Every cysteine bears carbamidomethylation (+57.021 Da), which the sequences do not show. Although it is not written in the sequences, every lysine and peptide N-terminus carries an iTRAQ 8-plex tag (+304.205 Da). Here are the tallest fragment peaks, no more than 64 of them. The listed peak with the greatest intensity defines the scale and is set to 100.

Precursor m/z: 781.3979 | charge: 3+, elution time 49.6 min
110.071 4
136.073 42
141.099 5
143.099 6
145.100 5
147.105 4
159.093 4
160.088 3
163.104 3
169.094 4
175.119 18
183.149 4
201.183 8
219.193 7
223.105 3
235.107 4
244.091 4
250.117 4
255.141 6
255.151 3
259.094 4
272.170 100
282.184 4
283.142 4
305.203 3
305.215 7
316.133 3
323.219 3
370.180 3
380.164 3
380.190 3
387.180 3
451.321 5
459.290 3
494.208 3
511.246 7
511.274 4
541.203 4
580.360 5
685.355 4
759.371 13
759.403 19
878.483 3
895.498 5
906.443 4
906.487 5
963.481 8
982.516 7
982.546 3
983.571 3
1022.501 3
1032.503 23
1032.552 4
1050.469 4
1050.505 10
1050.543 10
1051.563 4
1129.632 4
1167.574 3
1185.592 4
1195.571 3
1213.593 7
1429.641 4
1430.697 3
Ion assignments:
mz,ion
136.073,imm(Y)
175.119,y1
235.107,FS internal
244.091,AGD internal
255.141,y2-NH3
272.170,y2
305.215,tag ion
459.290,b2
685.355,y6
759.403,b6
878.483,y8-NH3
895.498,y8
963.481,b8
982.546,y9
1032.503,b9-H2O
1050.505,b9
1195.571,b10-H2O
1213.593,b10
1429.641,b12-H2O
Best hit: PGGAGDFGSYFSLPALNDPR 99%
Mods: only the fixed ones | Molecular formula: C99[13C]7H156N27[15N]O32 | Residues whose order the peaks leave open: P1-G2, G3-D6, F7-G8, L13-P14, A15-D18

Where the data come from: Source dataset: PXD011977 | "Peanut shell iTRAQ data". This sample is of Arachis hypogaea origin. Recorded for this sample: run type: fraction series; material: shell; extract: high-pH reversed-phase peptide fraction; itraq channels: mixed treatment conditions. Proteins were digested with trypsin. Spectrometer: TripleTOF 5600.